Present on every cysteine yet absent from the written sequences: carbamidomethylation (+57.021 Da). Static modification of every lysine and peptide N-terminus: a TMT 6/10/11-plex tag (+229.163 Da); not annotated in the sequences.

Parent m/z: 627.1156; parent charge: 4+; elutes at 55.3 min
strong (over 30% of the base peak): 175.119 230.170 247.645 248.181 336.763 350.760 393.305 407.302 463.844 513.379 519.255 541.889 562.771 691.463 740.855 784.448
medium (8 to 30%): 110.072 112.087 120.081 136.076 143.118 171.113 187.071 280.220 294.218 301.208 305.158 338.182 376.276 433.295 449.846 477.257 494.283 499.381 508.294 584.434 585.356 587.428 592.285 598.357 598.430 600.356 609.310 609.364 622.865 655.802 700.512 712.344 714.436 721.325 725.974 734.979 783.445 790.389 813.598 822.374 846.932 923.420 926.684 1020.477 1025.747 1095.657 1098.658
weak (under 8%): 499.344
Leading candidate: KLILVGLGESPTTEDYRR - 0.99
Formula: C106[13C]8H191N27[15N]2O33; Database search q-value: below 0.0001
Assigned peaks:
y1	175.12
y3	494.28
y3^2	247.65
y4	609.31
y4^2	305.16
y8^2	519.26
y9^2	562.77
y11^2	655.80
y12^2	712.34
y13^2	740.86
y14^2	790.39
y15^2	846.93
b1	587.43
b1^2	294.22
b2	700.51
b2^2	350.76
b3	813.60
b3^2	407.30
b4	926.68
b4^2	463.84
b5	1025.75
b5^2	513.38
b6^2	541.89
b7^2	598.43
b9^2	691.46
b10^2	734.98
y3-NH3	477.26
y4-NH3	592.29
y5-NH3	721.33
y6-NH3	822.37
y7-NH3	923.42
y8-NH3	1020.48
b10-H2O^2	725.97
p-NH3^4	622.87
internal GL-CO	143.12
internal GL	171.11
internal GE	187.07
imm R-NH3	112.09
imm Y	136.08
cleaved tag	230.17

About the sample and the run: Sample organism: Synechococcus elongatus PCC 7942 = FACHB-805. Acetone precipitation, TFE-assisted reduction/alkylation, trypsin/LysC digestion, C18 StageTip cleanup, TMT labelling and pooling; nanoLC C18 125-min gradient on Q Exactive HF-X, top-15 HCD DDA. Recorded for this sample: strain: PCC 7942; method: TMT labelling, nanoLC-MS/MS Q Exactive HF-X, HCD DDA; mixed conditions: uninduced, 2 h induced, 4 h induced degron system (3 replicates each). The proteins had been digested by trypsin.